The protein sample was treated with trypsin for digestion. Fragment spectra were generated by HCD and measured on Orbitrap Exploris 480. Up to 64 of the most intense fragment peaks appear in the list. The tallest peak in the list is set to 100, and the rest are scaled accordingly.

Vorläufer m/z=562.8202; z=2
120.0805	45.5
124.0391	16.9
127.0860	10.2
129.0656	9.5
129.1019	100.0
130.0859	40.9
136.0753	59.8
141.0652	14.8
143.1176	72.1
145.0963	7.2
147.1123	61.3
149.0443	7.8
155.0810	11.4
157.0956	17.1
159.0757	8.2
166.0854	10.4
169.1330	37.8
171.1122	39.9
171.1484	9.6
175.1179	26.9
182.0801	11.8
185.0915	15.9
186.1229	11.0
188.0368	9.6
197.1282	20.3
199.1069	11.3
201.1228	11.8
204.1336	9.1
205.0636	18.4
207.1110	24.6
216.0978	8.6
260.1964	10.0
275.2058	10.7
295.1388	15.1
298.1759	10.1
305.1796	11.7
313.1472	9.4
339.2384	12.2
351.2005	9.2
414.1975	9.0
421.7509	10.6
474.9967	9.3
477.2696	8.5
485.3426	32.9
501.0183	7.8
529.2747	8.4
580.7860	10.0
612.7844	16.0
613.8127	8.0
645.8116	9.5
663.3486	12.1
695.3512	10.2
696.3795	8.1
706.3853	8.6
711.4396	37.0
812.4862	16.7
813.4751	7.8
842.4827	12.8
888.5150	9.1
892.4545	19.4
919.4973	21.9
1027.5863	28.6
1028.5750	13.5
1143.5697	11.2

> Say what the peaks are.
147.1123 (y1) | 275.2058 (y2) | 485.3426 (y4) | 711.4396 (y6) | 812.4862 (y7) | 185.0915 (b2) | 313.1472 (b3) | 414.1975 (b4) | 129.1019 (y1-H2O) | 130.0859 (y1-NH3) | 295.1388 (b3-H2O) | 157.0956 (a2) | 339.2384 (int. PLK)

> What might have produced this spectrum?
#1 PSQTPEPLKK | 99%

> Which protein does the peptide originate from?
Lipoxygenase 2, chloroplastic (LOX2, P38418), residues 205 to 214 (not unique: other genes encoding it, 3).

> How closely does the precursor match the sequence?
Using the theoretical m/z of 562.8191, one obtains an error of +1.9 ppm.

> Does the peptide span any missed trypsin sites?
Total missed: 1 (after K9).